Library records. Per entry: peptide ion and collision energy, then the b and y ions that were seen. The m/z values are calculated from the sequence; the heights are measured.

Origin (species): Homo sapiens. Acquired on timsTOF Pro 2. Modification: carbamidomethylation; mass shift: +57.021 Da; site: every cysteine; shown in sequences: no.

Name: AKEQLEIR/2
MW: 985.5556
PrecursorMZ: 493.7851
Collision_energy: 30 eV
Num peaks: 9
288.203 28 y2
329.182 19 b3
417.246 30 y3
457.241 29 b4
530.330 14 y4
570.325 14 b5
658.388 89 y5
699.367 25 b6
787.431 100 y6

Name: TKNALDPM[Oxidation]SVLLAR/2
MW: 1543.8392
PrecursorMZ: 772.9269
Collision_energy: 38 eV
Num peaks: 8
344.193 29 b3
528.314 78 b5
643.341 14 b6
902.513 100 y8
1017.540 14 y9
1073.530 75 b10
1201.661 14 y11
1315.704 16 y12

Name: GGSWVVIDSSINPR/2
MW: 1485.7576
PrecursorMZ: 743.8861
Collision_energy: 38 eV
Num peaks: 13
386.215 35 y3
388.162 85 b4
487.230 97 b5
499.299 100 y4
586.298 54 b6
586.331 72 y5
673.363 47 y6
788.390 49 y7
901.441 56 b9
901.474 60 y8
1000.542 70 y9
1099.611 28 y10
1285.690 9 y11